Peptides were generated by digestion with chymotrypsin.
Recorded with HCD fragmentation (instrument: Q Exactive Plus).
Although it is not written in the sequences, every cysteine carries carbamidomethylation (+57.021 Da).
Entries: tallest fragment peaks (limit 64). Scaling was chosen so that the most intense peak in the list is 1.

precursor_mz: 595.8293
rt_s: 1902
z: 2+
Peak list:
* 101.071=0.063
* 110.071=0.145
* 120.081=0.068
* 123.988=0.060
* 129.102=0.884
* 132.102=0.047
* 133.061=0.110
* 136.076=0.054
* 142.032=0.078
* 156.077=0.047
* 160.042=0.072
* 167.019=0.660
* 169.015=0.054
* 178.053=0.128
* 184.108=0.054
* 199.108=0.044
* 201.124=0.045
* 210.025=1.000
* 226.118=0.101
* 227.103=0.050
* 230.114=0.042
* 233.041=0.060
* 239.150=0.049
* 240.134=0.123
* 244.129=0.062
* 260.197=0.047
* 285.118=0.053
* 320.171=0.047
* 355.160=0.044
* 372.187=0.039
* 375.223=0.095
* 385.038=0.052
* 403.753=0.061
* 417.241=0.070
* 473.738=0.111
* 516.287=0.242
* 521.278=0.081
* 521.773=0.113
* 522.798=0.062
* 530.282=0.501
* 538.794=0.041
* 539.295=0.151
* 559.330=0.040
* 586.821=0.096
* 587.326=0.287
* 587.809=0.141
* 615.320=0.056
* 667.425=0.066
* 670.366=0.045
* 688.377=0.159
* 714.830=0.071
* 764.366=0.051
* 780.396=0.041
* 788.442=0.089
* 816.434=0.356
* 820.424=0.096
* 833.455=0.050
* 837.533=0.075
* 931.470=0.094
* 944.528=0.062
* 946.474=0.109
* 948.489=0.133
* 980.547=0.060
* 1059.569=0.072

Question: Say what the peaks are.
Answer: 101.071 [immonium Q]; 132.102 [y1]; 136.076 [immonium Y]; 320.171 [b2]; 372.187 [QKD internal]; 375.223 [y3]; 516.287 [b4]; 521.278 [b9-H2O^2+]; 521.773 [b9-NH3^2+]; 530.282 [b9^2+]; 559.330 [a5]; 586.821 [prec-H2O^2+]; 587.326 [b5]; 670.366 [b6-H2O]; 688.377 [b6]; 788.442 [a7]; 816.434 [b7]; 944.528 [b8]

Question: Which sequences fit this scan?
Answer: RYPVATQKDL
Estimated probability: 0.99

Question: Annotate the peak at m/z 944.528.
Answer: You are looking at b8 at m/z 944.528, which corresponds to the first 8 residues (RYPVATQK), charge 1+.

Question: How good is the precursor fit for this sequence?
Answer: Referenced to the computed m/z of 595.8300, the error is -1.2 ppm.

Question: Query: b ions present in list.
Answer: b2, b4, b5, b6, b7, b8 and b9.